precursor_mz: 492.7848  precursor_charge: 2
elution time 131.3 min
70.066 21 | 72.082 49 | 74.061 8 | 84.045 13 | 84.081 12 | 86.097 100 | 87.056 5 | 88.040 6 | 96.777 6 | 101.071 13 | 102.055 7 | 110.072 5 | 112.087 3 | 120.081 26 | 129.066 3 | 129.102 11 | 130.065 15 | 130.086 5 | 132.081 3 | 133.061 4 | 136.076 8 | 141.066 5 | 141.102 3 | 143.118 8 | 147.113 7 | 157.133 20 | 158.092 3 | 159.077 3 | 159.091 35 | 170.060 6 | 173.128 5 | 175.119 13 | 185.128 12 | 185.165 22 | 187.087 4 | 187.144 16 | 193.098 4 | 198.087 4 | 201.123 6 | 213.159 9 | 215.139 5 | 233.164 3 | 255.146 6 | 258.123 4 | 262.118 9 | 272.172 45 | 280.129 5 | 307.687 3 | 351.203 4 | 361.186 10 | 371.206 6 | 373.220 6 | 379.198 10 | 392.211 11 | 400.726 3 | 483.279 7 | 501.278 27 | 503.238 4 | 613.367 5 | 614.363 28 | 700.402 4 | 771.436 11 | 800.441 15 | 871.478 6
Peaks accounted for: immonium L/I = 86.097, y2 = 272.172, immonium W = 159.091, y5 = 614.363, y4 = 501.278, immonium P = 70.066, a2 = 157.133, y6 = 800.441, y1 = 175.119, immonium Q-NH3 = 84.045, immonium Q = 101.071, b2 = 185.128, y6-NH3 2+ = 392.211, immonium T = 74.061, b3 = 371.206, y3 = 373.220, y2-NH3 = 255.146, y7 = 871.478, internal AW = 258.123, y1-NH3 = 158.092, y5 2+ = 307.687, y6 2+ = 400.726, immonium R-NH3 = 112.087
Shortlist:
1. LAWIQTPR: high
Modifications: none
Precursor error: -0.2 ppm
Explained intensity: 54%
Bonds covered: 7 of 7
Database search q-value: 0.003

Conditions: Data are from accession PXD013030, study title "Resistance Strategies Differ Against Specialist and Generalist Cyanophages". The protease here was trypsin. The mass spectrometer used was Q Exactive, with HCD as the fragmentation method.